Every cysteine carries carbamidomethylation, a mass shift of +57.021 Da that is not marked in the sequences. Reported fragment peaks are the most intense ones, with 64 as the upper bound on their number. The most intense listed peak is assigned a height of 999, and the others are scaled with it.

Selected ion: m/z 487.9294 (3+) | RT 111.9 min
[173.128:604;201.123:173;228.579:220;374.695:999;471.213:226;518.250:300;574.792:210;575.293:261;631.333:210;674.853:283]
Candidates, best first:
1. LSIIATDH[+15.9949]TYRR (prob. 35%)
Precursor neutral mass: 1460.766 Da
Fragment annotation: 173.128 = a2; 201.123 = b2; 374.695 = y5^2; 518.250 = y8^2; 574.792 = y9^2; 575.293 = y9^2 13C; 631.333 = y10^2; 674.853 = y11^2

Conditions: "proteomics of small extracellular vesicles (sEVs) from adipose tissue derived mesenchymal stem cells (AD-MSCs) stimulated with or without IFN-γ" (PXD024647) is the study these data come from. Organism: Homo sapiens. Sample conditions: strain: adipose tissue-derived mesenchymal stem cells (passage 4); material: small extracellular vesicles from culture supernatant; treatment: none (control); medium: serum-free advanced DMEM with GlutaMAX; time: 48 h conditioning; extract: ultracentrifugation-enriched small extracellular vesicles, tryptic digest. Protease: trypsin. Instrument of acquisition: Q Exactive HF.